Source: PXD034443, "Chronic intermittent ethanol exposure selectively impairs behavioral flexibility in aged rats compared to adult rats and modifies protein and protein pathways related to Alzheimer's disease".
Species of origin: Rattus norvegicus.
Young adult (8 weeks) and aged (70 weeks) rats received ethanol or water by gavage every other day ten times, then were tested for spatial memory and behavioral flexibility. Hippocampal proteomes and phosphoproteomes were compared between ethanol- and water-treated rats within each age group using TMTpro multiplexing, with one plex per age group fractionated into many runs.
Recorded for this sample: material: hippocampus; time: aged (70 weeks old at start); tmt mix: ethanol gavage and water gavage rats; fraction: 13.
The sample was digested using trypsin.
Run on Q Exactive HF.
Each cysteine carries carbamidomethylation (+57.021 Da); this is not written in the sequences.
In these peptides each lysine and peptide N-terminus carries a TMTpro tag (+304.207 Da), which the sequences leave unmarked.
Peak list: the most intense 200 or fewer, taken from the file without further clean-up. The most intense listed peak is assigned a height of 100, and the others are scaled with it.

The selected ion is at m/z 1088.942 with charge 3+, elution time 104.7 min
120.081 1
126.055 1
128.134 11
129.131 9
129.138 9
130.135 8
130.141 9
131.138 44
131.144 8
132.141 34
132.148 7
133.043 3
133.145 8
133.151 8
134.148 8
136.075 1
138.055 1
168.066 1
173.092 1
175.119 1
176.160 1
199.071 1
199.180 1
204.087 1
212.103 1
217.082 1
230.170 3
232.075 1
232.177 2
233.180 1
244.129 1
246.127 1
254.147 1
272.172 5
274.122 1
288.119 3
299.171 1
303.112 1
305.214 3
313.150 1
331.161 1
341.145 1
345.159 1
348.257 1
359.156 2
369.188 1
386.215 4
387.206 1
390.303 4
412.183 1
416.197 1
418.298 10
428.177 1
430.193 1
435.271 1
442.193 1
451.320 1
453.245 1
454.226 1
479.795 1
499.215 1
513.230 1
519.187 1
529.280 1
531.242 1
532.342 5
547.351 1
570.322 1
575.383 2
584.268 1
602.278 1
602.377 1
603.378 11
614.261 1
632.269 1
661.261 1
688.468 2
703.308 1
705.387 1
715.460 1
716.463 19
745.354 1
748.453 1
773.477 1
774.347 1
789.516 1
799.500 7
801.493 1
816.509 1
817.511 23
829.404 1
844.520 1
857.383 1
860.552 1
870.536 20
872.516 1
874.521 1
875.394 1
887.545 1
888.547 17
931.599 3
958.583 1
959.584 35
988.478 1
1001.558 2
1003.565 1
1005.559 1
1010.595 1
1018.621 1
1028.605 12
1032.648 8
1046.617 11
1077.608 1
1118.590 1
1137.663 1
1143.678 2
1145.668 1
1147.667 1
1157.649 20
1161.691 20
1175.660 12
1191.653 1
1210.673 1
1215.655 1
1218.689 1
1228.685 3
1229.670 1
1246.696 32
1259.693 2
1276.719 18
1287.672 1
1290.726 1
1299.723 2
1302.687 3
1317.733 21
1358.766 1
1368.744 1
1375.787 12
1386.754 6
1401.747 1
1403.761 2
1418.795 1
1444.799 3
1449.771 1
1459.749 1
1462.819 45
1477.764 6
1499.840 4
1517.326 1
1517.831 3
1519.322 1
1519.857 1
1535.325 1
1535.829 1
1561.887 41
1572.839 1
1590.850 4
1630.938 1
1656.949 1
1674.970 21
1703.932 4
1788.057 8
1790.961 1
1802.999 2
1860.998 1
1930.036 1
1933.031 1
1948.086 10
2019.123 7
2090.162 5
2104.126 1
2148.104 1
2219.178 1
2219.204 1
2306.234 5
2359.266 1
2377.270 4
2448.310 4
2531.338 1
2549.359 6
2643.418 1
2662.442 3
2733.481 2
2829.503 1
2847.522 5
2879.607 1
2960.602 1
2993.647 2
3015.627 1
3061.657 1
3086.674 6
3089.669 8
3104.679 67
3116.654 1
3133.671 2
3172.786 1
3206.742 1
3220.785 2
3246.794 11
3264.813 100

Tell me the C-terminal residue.
R, that is, arginine.

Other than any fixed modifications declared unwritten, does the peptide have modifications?
The answer is no.

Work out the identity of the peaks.
175.119 y1 +R, 272.172 y2 +P, 386.215 y3 +N, 931.599 y5 +IK, 1032.648 y6 +T, 1161.691 y7 +E, 1276.719 y8 +D, 1375.787 y9 +V, 1462.819 y10 +S, 1561.887 y11 +V, 1674.970 y12 +I, 1788.057 y13 +L, 1948.086 y14 +C, 2019.123 y15 +A, 2090.162 y16 +A, 2219.204 y17 +E, 2306.234 y18 +S, 2377.270 y19 +A, 2448.310 y20 +A, 2549.359 y21 +T, 2662.442 y22 +L, 2733.481 y23 +A, 2847.522 y24 +N, 418.298 b1 +I, 532.342 b2 +N, 603.378 b3 +A, 716.463 b4 +L, 817.511 b5 +T, 888.547 b6 +A, 959.584 b7 +A, 1046.617 b8 +S, 1175.660 b9 +E, 1246.696 b10 +A, 1317.733 b11 +A, 1477.764 b12 +C, 1590.850 b13 +L, 1703.932 b14 +I, 1802.999 b15 +V, 2104.126 b18 +SVD, 2879.607 b22, 2993.647 b23 +N, 369.188 y3-17, 801.493 y4-17, 1143.678 y7-18, 1259.693 y8-17, 1358.766 y9-17, 1444.799 y10-18, 1656.949 y12-18, 1001.558 y15-17^2+, 2359.266 y19-18, 1215.655 y20-18^2+, 2531.338 y21-18, 2829.503 y24-18, 799.500 b5-18, 870.536 b6-18, 1028.605 b8-18, 1157.649 b9-18, 1228.685 b10-18, 1229.670 b10-17, 1299.723 b11-18, 1459.749 b12-18, 1572.839 b13-18, 390.303 a1, 575.383 a3, 688.468 a4, 789.516 a5, 860.552 a6, 1018.621 a8, 1147.667 a9, 1449.771 a12, 3264.813 prec, 173.092 internal TA, 199.071 internal SE-18, 212.103 internal NP, 217.082 internal SE, 232.075 internal AC, 244.129 internal TAA, 246.127 internal CL-28, 274.122 internal CL, 288.119 internal ASE, 299.171 internal NAL, 303.112 internal AAC, 331.161 internal TAAS, 345.159 internal ACL, 359.156 internal AASE, 387.206 internal CLI, 416.197 internal AACL, 547.351 internal KN, 133.043 C(cam) immonium, 305.214 tag ion, 128.134 reporter ion, 129.131 reporter ion, 129.138 reporter ion, 130.135 reporter ion, 130.141 reporter ion, 131.138 reporter ion, 131.144 reporter ion, 132.141 reporter ion, 132.148 reporter ion, 133.145 reporter ion, 133.151 reporter ion, 134.148 reporter ion

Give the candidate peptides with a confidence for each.
INALTAASEAACLIVSVDETIKNPR (confidence 99%)

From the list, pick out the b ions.
b1, b2, b3, b4, b5, b6, b7, b8, b9, b10, b11, b12, b13, b14, b15, b18, b22 and b23.

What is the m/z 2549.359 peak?
The annotation at m/z 2549.359 is y21, which stands for the last 21 residues (TAASEAACLIVSVDETIKNPR), charge 1+.

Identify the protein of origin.
T-complex protein 1 subunit eta (Cct7, A0A8I6AR12), residues 500 to 524.